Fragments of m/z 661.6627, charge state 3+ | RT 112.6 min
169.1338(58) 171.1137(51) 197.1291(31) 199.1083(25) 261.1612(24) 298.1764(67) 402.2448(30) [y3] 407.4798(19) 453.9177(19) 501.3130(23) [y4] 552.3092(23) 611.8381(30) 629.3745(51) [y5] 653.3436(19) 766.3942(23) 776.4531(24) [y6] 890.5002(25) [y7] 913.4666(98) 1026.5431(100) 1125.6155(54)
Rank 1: LMNDFSSALNNFQVVQR
Confidence in the match: 0.90
Runners-up: n/a
PTMs: none; Molecular formula: C86H135N25O27S; Calculated mass: 1981.9680 Da; Precursor mass error: -0.9 ppm; Bond coverage: 5 of 16; Protein match: Syntaxin-12 (Stx12, Q9ER00); Location: 106-122; Protein's organism: Mus musculus; Neutral mass: 1981.966 Da

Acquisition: The sample was prepared from Mus musculus. Protein cleavage by trypsin. The mass spectrometer used was Orbitrap Exploris 480, with HCD as the fragmentation method.